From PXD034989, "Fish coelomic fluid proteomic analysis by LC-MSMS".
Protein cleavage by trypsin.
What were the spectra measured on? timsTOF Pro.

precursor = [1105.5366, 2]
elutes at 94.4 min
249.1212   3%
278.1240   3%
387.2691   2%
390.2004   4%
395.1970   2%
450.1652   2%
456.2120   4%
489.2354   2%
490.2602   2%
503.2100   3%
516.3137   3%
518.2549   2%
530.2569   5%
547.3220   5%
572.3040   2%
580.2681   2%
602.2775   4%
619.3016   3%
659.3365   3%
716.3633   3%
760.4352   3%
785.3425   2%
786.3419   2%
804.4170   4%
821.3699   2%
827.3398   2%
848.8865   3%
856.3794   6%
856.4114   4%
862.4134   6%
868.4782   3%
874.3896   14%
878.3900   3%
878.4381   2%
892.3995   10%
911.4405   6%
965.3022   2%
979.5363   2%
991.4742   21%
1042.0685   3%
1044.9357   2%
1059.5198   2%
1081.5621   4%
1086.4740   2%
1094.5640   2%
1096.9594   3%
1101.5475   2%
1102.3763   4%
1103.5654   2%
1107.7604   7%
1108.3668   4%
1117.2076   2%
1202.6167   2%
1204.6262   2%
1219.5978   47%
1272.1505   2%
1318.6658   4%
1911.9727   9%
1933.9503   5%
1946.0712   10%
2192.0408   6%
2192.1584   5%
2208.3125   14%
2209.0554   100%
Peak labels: 387.2691 y3; 516.3137 y4; 760.4352 y6; 1219.5978 y10; 1318.6658 y11; 1933.9503 y18; 390.2004 b3; 518.2549 b5; 619.3016 b6; 821.3699 b8; 892.3995 b9; 991.4742 b10; 874.3896 b9-H2O; 249.1212 a2
Best hit: EFLGATDSAVPC[Carbamidomethyl]AMMLELVR 0.99
Modifications: carbamidomethylation on C12
Theoretical neutral mass: 2209.0581 Da
Precursor error: +0.2 ppm
Explained intensity: 31%
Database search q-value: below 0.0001
Precursor neutral mass: 2209.059 Da